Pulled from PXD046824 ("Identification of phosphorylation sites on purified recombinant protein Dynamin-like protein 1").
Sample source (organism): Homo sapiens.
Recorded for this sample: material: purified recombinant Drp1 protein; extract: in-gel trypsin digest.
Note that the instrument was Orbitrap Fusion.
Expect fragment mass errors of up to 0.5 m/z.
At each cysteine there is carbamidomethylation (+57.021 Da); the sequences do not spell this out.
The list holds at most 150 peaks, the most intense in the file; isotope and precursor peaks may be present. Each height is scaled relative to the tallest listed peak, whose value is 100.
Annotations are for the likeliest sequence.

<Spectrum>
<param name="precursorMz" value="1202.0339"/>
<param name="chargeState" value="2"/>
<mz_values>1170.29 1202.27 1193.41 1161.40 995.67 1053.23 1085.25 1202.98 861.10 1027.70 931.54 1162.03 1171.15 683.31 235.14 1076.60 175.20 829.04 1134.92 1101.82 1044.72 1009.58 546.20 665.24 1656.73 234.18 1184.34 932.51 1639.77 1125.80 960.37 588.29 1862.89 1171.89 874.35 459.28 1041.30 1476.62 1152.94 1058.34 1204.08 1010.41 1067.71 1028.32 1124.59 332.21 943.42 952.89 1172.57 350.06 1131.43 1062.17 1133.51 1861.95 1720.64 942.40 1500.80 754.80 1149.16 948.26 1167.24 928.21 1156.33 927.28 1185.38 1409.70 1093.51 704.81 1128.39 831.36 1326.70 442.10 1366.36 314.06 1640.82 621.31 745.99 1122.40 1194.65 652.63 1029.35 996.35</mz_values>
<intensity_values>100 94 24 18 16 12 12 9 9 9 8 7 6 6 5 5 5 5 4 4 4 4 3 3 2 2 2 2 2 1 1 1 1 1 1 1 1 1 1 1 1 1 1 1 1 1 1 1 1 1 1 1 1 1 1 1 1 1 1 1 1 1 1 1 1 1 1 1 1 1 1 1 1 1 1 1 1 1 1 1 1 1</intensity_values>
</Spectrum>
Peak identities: none made
Best hit: no reliable match
Neutral mass: 2402.053 Da